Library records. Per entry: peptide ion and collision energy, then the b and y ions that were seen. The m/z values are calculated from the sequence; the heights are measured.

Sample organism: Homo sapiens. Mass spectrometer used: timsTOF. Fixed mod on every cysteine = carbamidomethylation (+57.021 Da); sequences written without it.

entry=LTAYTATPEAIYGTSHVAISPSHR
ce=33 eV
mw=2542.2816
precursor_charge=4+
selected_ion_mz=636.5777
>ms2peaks
1248.6444[30] (y12)
1191.6229[15] (y11)
1090.5752[19] (y10)
1048.0320[21] (y20++)
1019.5044[47] (b10)
1003.5432[20] (y9)
997.5081[24] (y19++)
961.9896[44] (y18++)
948.4673[26] (b9)
911.4658[88] (y17++)
866.4843[54] (y8)
862.9394[48] (y16++)
839.4096[46] (b16++)
819.4247[35] (b8)
798.4181[44] (y15++)
767.4158[44] (y7)
762.8995[76] (y14++)
722.3719[75] (b7)
706.3575[52] (y13++)
696.3787[27] (y6)
624.8258[67] (y12++)
621.3243[39] (b6)
596.3151[37] (y11++)
583.2947[100] (y5)
550.2872[34] (b5)
502.2752[44] (y9++)
496.2627[26] (y4)
449.2395[65] (b4)

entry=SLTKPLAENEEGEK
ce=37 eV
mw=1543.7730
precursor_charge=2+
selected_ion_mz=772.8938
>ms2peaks
1243.6165[30] (y11)
1115.5215[76] (y10)
1083.5681[29] (b10)
1018.4688[62] (y9)
905.3847[51] (y8)
840.4825[38] (b8)
711.4399[100] (b7)
705.3050[40] (y6)
462.2195[91] (y4)

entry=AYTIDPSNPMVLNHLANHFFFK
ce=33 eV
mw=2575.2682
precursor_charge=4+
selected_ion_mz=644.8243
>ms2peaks
1387.7269[50] (y11)
1274.6429[45] (y10)
1160.6000[39] (y9)
1121.0673[24] (y19++)
1064.5253[58] (y18++)
1023.5411[20] (y8)
1007.0118[34] (y17++)
914.9694[49] (y15++)
910.4570[33] (y7)
857.9479[65] (y14++)
839.4199[28] (y6)
743.9013[69] (y12++)
694.3671[59] (y11++)
637.8251[77] (y10++)
588.3181[35] (y4)
580.8036[100] (y9++)
441.2496[52] (y3)
336.1554[52] (b3)